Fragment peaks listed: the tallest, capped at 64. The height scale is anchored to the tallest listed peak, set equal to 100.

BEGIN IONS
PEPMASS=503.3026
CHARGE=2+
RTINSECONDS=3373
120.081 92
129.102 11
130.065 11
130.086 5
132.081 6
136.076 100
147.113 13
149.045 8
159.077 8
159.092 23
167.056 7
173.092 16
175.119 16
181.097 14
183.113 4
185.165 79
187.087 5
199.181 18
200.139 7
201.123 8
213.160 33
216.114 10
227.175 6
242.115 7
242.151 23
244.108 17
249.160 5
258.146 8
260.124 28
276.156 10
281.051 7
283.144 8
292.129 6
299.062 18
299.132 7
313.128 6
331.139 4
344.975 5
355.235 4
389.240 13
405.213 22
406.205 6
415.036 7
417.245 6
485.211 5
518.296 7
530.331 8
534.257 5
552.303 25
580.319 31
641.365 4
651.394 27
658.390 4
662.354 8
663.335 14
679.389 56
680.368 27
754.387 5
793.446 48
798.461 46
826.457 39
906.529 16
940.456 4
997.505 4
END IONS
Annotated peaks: y1 +K (147.113); y2 +E (276.156); y3 +L (389.240); y4 +Y (552.303); y5 +Q (680.368); y6 +I (793.446); y7 +L (906.529); b2 +VL (213.160); y1-H2O (129.102); y1-NH3 (130.086); y2-H2O (258.146); y5-H2O (662.354); y5-NH3 (663.335); a2 (185.165); int(LIQ) (355.235); int(IQY) (405.213); int(LIQY) (518.296); int(QYLE) (534.257); immonium Y (136.076)
Rank 1: VLIQYLEK
Est. probability: 99%
PTMs: none
Chemical formula: C48H80N10O13
Calculated monoisotopic mass: 1004.5906 Da
Precursor mass error: +0.0 ppm
Intensity explained: 41%
Bond coverage: 7 of 7
Taxon: Homo sapiens
Measured neutral mass: 1004.591 Da

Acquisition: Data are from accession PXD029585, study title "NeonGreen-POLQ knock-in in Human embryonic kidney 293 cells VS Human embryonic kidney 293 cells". Taxon: Homo sapiens. Conditions of this sample: strain: HEK-293T; material: nuclear extract; extract: mNeonGreen-Trap immunoprecipitation. Proteins were subjected to digestion with trypsin. Recorded with HCD fragmentation (instrument: Orbitrap Exploris 480).